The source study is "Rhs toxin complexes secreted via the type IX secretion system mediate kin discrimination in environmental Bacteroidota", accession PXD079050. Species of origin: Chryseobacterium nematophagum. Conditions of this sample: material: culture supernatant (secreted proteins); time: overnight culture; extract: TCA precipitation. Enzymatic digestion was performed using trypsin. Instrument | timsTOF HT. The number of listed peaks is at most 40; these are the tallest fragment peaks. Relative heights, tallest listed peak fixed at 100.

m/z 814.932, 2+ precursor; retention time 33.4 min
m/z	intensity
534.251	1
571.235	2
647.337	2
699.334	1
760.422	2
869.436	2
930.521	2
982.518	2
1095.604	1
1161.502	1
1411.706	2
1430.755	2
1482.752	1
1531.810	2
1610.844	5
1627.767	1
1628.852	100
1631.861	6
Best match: PTEQDKGIILNSDAK, firm
Formula: C69H117N19O26; Intensity explained: 90%; Bonds covered: 9 of 14; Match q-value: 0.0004; From protein: LVIVD repeat-containing protein (D1632_05215, A0A3M7LEA9); Residues: 28-42; Species: Chryseobacterium nematophagum
Peaks accounted for:
534.251	1	y5
571.235	2	b5
647.337	2	y6
699.334	1	b6
760.422	2	y7
869.436	2	b8
930.521	2	y9
982.518	2	b9
1095.604	1	b10
1161.502	1	unassigned
1411.706	2	b13
1430.755	2	y13
1482.752	1	b14
1531.810	2	y14
1610.844	5	unassigned
1627.767	1	unassigned
1628.852	100	parent
1631.861	6	unassigned